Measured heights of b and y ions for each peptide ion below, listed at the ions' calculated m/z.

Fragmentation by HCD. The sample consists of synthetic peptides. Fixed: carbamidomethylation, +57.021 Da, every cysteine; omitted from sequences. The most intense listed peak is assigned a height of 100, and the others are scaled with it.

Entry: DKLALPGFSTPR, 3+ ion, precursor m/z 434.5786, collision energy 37
136.589 1 y2++
175.119 34 y1
187.113 1 y3++
244.129 13 b2
272.172 37 y2
304.164 1 y5++
319.697 1 b6++
357.213 16 b3
373.219 20 y3
381.201 18 y7++
428.250 43 b4
460.251 95 y4
541.334 37 b5
564.308 2 b11++
607.320 43 y5
664.341 100 y6
695.409 9 b7
761.394 21 y7
842.477 1 b8

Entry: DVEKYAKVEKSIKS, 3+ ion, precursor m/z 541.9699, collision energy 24
106.050 26 y1
215.103 29 b2
234.145 15 y2
395.737 29 y7++
467.256 14 b8++
531.777 12 b9++
576.835 42 y10++
595.824 16 b10++
640.882 36 y11++
691.398 16 y6
695.882 28 b12++
705.404 100 y12++
759.930 24 b13++
790.467 11 y7

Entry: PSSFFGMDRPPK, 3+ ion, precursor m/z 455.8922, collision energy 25
147.113 4 y1
171.113 1 y3++
185.092 15 b2
244.166 3 y2
249.163 10 y4++
272.124 3 b3
341.218 6 y3
372.197 5 y6++
400.708 8 y7++
419.193 15 b4
474.242 15 y8++
497.319 9 y4
513.229 14 b9++
547.776 15 y9++
561.755 5 b10++
566.261 2 b5
591.292 48 y10++
612.346 23 y5
623.282 5 b6
634.808 100 y11++
743.387 10 y6
800.408 33 y7
869.350 2 b8
947.477 13 y8

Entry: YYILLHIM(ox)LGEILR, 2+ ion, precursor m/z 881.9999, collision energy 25
175.119 17 y1
288.203 19 y2
440.218 60 b3
553.302 48 b4
605.852 15 y10++
662.394 81 y11++
718.937 25 y12++
803.445 26 b6
847.471 18 y7
916.529 22 b7
960.555 69 y8
1097.614 100 y9
1210.698 27 y10

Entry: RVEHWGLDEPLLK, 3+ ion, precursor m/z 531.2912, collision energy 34
147.113 36 y1
256.177 1 b2
260.197 19 y2
261.643 12 b4++
354.682 18 b5++
373.281 2 y3
383.193 33 b6++
385.219 25 b3
439.735 8 b7++
470.334 27 y4
497.249 53 b8++
522.278 100 b4
535.798 3 y9++
561.770 66 b9++
599.376 8 y5
604.327 1 y10++
610.296 56 b10++
666.838 14 b11++
708.358 5 b5
714.403 13 y6
723.380 1 b12++
765.379 4 b6
827.487 9 y7
878.463 4 b7
884.509 33 y8
993.490 4 b8
1070.588 4 y9
1122.533 7 b9
1332.670 1 b11

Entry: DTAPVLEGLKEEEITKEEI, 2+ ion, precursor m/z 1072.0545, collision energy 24
385.172 4 b4
390.187 4 y3
484.240 9 b5
518.282 22 y4
597.324 12 b6
619.330 18 y5
726.367 8 b7
732.414 5 y6
783.388 5 b8
813.417 6 b15++
830.438 7 y14++
861.456 5 y7
877.465 9 b16++
896.472 7 b9
928.499 84 y16++
941.986 75 b17++
964.017 22 y17++
990.499 5 y8
1006.507 100 b18++
1014.541 27 y18++
1119.542 4 y9
1282.652 4 b12
1417.742 7 y12
1524.779 4 b14

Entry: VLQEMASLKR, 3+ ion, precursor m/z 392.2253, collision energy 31
175.119 100 y1
213.160 11 b2
287.687 6 y5++
303.214 20 y2
353.207 9 y6++
416.298 17 y3
503.330 62 y4
574.367 89 y5
705.408 81 y6
834.450 60 y7

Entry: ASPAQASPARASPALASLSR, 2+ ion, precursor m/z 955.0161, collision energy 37
159.076 11 b2
175.119 100 y1
256.129 37 b3
262.151 16 y2
327.166 36 b4
375.235 11 y3
455.225 42 b5
462.267 20 y4
469.246 15 b10++
526.262 16 b6
533.304 22 y5
564.828 7 y11++
613.294 10 b7
632.326 14 b14++
646.388 13 y6
648.873 31 y13++
688.868 11 b15++
692.389 11 y14++
717.425 7 y7
727.907 9 y15++
791.937 6 y16++
814.478 52 y8
875.982 35 y18++
901.510 37 y9
919.498 8 y19++
937.485 46 b10
972.547 56 y10
1008.522 10 b11
1095.554 21 b12
1192.607 7 b13
1376.728 16 b15
1447.765 11 b16
1534.797 7 b17
1647.881 6 b18
1734.913 13 b19

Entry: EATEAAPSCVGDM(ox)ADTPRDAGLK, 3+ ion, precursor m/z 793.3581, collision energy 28
147.113 1 y1
201.087 7 b2
302.135 14 b3
388.255 6 y4
431.177 4 b4
502.214 6 b5
573.251 8 b6
681.820 4 y13++
731.354 1 y14++
756.436 5 y7
811.369 5 y15++
854.885 4 y16++
857.484 6 y8
903.411 100 y17++
938.930 34 y18++
974.449 22 y19++
1038.970 5 y20++
1089.494 3 y21++
1190.583 3 y11
1362.632 2 y13

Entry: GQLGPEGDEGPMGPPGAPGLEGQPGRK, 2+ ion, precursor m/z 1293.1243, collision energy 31
186.087 7 b2
299.171 1 b3
303.214 1 y2
356.193 2 b4
360.235 1 y3
457.288 54 y4
582.288 6 b6
585.347 5 y5
639.310 3 b7
642.368 30 y6
680.870 3 y14++
754.337 13 b8
771.411 12 y7
823.428 3 y17++
851.938 8 y18++
883.379 8 b9
884.495 3 y8
916.460 13 y19++
940.401 8 b10
941.516 4 y9
973.973 3 y20++
1002.484 18 y21++
1038.569 100 y10
1109.606 11 y11
1115.531 26 y23++
1144.042 36 y24++
1166.628 8 y12
1168.494 10 b12
1200.584 27 y25++
1220.072 5 b26++
1225.515 14 b13
1263.680 22 y13
1322.568 4 b14
1360.733 47 y14
1417.755 34 y15
1476.642 1 b16
1547.679 14 b17
1645.848 10 y17
1702.869 10 y18
1831.912 5 y19
1943.880 1 b21

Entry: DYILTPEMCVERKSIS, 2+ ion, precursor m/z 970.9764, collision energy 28
279.098 59 b2
392.182 100 b3
434.261 2 y4
505.266 34 b4
590.362 9 y5
606.313 30 b5
668.323 64 y11++
718.847 43 y12++
775.389 31 y13++
818.473 3 y7
831.931 15 y14++
861.913 11 b14++
913.463 10 y15++
918.455 13 b15++
978.504 8 y8
1109.544 8 y9
1238.587 3 y10
1335.640 92 y11
1436.687 20 y12
1549.771 3 y13